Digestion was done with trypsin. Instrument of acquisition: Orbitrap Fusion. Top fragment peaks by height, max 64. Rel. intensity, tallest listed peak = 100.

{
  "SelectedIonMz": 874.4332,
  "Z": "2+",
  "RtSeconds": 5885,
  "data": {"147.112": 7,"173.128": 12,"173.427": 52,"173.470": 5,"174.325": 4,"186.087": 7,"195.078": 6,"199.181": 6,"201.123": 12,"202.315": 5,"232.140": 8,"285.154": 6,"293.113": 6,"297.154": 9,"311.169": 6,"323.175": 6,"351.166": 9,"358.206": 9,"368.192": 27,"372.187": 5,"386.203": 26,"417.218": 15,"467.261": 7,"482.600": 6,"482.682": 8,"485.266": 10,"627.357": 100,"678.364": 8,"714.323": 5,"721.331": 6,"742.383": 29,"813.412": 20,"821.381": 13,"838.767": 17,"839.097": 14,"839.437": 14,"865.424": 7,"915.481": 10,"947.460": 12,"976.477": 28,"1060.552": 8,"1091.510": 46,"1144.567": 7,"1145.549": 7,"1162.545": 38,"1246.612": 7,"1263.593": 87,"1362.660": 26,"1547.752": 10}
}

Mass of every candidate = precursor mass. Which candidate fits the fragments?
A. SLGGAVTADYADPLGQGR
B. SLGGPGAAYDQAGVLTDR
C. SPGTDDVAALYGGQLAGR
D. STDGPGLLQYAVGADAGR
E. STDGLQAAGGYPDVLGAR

A fits best.

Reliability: secure
Matched peaks: y6 at 627.357, y12 at 1263.593, y10 at 1091.510, y11 at 1162.545, y7 at 742.383, y9 at 976.477, b5-H2O at 368.192, y13 at 1362.660, b5 at 386.203, y8 at 813.412, y4 at 417.218, a2 at 173.128, b2 at 201.123, b6 at 485.266, y16 at 1547.752, b4-H2O at 297.154, a5 at 358.206, y2 at 232.140, int(GQ) at 186.087, precursor-H2O(2+) at 865.424, b6-H2O at 467.261, int(GGAV) at 285.154